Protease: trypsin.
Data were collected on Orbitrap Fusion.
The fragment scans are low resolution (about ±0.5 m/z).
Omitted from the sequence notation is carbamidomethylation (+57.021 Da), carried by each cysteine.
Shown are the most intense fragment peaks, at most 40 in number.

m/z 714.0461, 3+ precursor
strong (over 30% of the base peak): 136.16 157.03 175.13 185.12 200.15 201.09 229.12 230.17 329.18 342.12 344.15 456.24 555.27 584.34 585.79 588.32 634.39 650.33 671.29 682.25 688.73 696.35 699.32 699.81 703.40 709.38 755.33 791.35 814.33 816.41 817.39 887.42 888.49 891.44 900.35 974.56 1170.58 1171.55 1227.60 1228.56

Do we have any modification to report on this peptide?
No modification to report.

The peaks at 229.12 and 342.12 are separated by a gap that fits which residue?
The distance between the peaks is 113.00, which fits the residue mass of leucine or isoleucine (L/I), 113.08.

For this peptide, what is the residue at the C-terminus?
It is lysine (K).

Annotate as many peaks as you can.
588.32,y5
703.40,y6 +D
816.41,y7 +L
887.42,y8 +A
974.56,y9 +S
1170.58,y11 +PV
585.79,y11(2+)
1227.60,y12 +G
671.29,y13(2+) +N
699.81,y14(2+) +G
900.35,y18(2+)
229.12,b2 +DI
342.12,b3 +L
201.09,a2
1228.56,y12 M+1

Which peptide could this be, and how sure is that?
1) DILEAAEGNGPVSALDTALRK 99%

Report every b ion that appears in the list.
b2 and b3.

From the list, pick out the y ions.
y5, y6, y7, y8, y9, y11, y12, y13, y14 and y18.

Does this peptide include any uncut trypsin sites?
Missed cleavage count: 1; located after R20.